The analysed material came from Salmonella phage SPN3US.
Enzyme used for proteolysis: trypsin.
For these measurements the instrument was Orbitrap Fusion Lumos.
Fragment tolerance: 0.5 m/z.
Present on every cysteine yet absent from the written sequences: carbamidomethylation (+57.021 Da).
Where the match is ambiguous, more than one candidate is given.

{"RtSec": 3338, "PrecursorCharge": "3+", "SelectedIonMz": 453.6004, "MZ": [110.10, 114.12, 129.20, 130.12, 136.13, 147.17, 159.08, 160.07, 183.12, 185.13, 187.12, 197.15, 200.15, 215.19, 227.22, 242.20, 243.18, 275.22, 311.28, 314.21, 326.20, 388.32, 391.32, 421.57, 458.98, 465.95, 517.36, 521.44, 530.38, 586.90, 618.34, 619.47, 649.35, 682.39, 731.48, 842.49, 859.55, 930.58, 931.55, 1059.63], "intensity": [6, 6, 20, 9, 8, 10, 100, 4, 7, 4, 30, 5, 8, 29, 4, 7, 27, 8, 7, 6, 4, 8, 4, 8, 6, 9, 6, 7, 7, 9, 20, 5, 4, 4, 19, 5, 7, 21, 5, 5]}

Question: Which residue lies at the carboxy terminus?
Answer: Lysine, K.

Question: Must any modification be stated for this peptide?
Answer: No reportable modification.

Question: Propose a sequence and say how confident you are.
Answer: SVLEAQLTELKK (very strong)

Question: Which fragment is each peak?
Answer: {"a_2": 159.08, "b_2": 187.12, "b_4++": 215.19, "y_8": 930.58, "y_1-H2O or y_2-H2O++": 129.20, "y_5": 618.34, "y_6": 731.48, "y_1": 147.17, "y_8++": 465.95, "y_10++": 586.90, "y_2": 275.22, "y_3": 388.32, "y_9-H2O++": 521.44, "y_9++": 530.38, "y_7": 859.55, "y_4": 517.36, "y_8 M+1": 931.55, "y_5 M+1": 619.47, "b_8": 842.49, "y_9": 1059.63}

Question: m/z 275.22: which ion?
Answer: The ion at m/z 275.22 is y_2, corresponding to the last 2 residues (KK), charge 1+.

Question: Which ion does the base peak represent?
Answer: That's a_2 at m/z 159.08, in other words the first 2 residues (SV), charge 1+, minus CO.